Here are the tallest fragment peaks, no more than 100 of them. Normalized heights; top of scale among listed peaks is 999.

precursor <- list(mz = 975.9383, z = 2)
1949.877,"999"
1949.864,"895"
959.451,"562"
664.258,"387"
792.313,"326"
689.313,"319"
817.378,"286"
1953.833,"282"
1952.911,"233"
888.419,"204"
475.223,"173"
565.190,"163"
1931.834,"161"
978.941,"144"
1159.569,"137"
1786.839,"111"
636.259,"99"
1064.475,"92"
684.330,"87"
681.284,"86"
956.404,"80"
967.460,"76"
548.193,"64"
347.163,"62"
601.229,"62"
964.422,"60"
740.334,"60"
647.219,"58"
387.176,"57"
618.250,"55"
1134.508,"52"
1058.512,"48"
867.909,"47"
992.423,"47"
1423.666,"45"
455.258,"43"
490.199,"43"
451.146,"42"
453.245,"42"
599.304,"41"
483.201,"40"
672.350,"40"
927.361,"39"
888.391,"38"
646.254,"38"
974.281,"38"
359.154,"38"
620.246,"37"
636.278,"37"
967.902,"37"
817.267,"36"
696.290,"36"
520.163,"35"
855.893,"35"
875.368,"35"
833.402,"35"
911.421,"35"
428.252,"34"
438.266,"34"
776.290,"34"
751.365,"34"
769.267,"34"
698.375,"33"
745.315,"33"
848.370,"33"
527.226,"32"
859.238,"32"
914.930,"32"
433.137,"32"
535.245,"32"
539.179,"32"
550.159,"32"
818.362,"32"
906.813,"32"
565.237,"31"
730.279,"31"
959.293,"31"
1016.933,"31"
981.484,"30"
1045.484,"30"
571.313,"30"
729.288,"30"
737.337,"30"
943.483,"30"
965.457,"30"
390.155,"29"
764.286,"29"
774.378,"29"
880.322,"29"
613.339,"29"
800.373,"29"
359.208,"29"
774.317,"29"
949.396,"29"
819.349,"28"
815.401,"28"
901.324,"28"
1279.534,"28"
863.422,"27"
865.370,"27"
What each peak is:
y9: 959.45
b6: 664.26
b7: 792.31
y6: 689.31
y7: 817.38
y8: 888.42
y4: 475.22
b5: 565.19
y11: 1159.57
a6: 636.26
y3: 347.16
b11: 1134.51
y10: 1058.51
b9: 992.42
b4: 451.15
b6-H2O: 646.25
b8-H2O: 875.37
y17++: 911.42
internal VQTV: 428.25
b4-H2O: 433.14
b7-H2O: 774.32
Assignment: ELGC[Trioxidation]NVQTVAAQDVQDGR - probable
Modifications: trioxidation on C4; Molecular formula: C76H127N25O33S; Calculated mass: 1949.8749 Da; Matched intensity: 35%; Backbone bonds with an ion: 12 of 17; Measured neutral mass: 1949.862 Da; Residues the ladder does not order: L2-C4, D13-V14, D16-R18

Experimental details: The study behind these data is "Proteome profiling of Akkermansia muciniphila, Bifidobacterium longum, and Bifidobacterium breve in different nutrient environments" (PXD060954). Organism(s): Akkermansia muciniphila ATCC BAA-835. Recorded for this sample: strain: ATCC BAA-835; treatment: monoculture; medium: BHI base medium; material: cell pellet; time: 24 h. Protease: trypsin. The instrument in this experiment was timsTOF Pro.